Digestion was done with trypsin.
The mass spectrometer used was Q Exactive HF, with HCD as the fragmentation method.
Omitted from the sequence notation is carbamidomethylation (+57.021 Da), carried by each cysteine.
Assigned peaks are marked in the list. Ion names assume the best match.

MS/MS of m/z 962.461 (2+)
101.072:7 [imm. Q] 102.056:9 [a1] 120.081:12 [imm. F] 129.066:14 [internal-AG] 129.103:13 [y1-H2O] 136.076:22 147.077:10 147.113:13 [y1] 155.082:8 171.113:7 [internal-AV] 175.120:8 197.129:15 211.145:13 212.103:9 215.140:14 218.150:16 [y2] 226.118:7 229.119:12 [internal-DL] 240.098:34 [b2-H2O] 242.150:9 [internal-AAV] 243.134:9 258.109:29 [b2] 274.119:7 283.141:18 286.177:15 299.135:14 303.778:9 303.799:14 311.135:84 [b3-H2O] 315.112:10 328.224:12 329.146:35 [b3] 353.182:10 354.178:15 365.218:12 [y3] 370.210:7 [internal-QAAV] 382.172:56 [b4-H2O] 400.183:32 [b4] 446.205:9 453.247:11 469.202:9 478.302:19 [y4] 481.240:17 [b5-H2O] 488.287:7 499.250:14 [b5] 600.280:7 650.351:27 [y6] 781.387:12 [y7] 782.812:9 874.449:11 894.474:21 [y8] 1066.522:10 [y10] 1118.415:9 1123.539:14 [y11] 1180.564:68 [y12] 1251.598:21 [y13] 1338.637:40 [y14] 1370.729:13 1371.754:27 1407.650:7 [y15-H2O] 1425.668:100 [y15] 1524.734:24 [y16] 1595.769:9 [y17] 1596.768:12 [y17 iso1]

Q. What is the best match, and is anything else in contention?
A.
1. EQAAVSSAGGGDLMGDLFAK, probability 0.99

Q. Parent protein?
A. WASH complex subunit 1-like (LOC116288382, A0A6P8H3S6, Actinia tenebrosa), residues 390 to 409.